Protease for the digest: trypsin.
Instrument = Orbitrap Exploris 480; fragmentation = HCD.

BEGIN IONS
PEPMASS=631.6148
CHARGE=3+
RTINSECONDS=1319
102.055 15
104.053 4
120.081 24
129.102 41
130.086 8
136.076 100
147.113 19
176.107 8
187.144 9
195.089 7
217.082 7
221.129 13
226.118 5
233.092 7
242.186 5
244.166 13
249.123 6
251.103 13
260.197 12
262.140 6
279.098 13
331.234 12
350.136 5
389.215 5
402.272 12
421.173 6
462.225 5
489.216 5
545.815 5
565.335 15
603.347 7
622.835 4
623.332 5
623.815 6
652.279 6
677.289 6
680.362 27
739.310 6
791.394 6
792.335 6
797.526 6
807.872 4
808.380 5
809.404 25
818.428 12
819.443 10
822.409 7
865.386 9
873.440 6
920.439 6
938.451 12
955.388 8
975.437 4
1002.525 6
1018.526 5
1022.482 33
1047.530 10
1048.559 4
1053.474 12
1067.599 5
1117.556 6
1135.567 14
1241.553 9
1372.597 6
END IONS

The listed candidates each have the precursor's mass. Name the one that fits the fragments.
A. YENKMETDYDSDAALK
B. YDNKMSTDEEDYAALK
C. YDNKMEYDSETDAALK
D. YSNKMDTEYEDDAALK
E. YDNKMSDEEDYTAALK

The answer is B. For the b and y ions, the match counts are 5 for A, 17 for B, 10 for C, 8 for D and 11 for E.

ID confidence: 99%
Fragment assignments:
ion	m/z
Imm-Y	136.08
y1-H2O	129.10
y6	680.36
y7	809.40
y1	147.11
y5	565.34
Imm-E	102.06
b2	279.10
a2	251.10
y8	938.45
y4	402.27
y9	1053.47
y2	260.20
y3	331.23
y11	1241.55
y15^2	865.39
b8	955.39
y1-NH3	130.09
int. TD	217.08
b6	739.31
b5	652.28
int. DYAA	421.17
y8-H2O	920.44
y12	1372.60
y7-H2O	791.39
y14^2 iso1	808.38
int. DYA	350.14
int. DNKM	489.22
y14^2	807.87
Imm-M	104.05
Likely co-fragmented peptide: KIGFDQIAEDK (2+), giving b2 242.19, y2 262.14, b9 1002.53, y9 1022.48, b10 1117.56, y10 1135.57